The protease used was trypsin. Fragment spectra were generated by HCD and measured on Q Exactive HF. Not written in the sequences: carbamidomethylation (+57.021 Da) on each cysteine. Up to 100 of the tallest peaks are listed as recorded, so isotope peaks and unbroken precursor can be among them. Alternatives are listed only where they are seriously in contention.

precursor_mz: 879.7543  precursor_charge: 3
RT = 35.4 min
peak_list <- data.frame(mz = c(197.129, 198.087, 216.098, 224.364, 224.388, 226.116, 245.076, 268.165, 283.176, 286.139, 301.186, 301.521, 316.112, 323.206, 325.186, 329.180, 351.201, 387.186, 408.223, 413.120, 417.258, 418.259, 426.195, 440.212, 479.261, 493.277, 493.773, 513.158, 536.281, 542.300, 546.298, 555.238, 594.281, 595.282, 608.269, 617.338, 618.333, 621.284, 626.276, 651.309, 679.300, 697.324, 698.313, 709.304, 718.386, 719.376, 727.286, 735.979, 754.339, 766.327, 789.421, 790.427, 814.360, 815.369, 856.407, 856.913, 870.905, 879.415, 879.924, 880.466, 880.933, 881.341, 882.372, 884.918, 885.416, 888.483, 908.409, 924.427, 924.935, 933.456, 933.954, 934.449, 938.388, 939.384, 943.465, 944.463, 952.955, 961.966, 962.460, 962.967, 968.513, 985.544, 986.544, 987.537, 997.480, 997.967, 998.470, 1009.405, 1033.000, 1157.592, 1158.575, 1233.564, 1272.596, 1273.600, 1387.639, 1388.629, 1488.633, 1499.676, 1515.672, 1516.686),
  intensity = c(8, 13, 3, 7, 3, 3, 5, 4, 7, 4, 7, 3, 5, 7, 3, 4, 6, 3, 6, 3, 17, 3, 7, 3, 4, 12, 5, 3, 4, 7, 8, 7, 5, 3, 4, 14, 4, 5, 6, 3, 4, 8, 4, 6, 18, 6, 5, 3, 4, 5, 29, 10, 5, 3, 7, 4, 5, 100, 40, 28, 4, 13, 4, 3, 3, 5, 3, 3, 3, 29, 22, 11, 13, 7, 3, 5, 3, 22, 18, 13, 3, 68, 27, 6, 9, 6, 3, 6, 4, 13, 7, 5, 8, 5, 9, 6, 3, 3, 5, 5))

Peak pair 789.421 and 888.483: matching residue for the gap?
The step is 99.062; valine (V) has residue mass 99.068 and matches it.

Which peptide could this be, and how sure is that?
1. GTGLDEAAGPGPVQDDGDPVATAEGGKR	near certain, 99%

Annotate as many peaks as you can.
197.129: internal-PV; 198.087: b3-H2O; 216.098: b3; 226.116: internal-AGP; 245.076: internal-DE; 268.165: internal-PVA; 286.139: internal-GLD; 301.186: a4; 316.112: internal-DEA; 325.186: internal-PVQ; 329.180: b4; 351.201: internal-PGPV; 387.186: internal-TGLD; 417.258: y4; 418.259: y4 isotope; 426.195: b5-H2O; 440.212: internal-PVQD; 479.261: internal-PGPVQ; 493.277: y10 2+; 546.298: y5; 555.238: b6-H2O; 617.338: y6; 626.276: b7-H2O; 697.324: b8-H2O; 718.386: y7; 754.339: b9-H2O; 789.421: y8; 790.427: y8 isotope; 856.407: y17 2+; 856.913: y17 2+ isotope; 884.918: y18 2+; 885.416: y18 2+ isotope; 888.483: y9; 908.409: b11-H2O; 924.427: y19-H2O 2+; 924.935: y19-H2O 2+ isotope; 933.456: y19 2+; 933.954: y19 2+ isotope; 934.449: y19 2+ 2nd isotope; 952.955: y20-H2O 2+; 961.966: y20 2+; 962.460: y20 2+ isotope; 962.967: y20 2+ 2nd isotope; 968.513: y10-NH3; 985.544: y10; 986.544: y10 isotope; 997.480: y21 2+; 1033.000: y22 2+; 1157.592: y12; 1233.564: b14-NH3; 1272.596: y13; 1273.600: y13 isotope; 1387.639: y14; 1515.672: y15; 1516.686: y15 isotope

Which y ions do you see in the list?
y4, y5, y6, y7, y8, y9, y10, y12, y13, y14, y15, y17, y18, y19, y20, y21 and y22.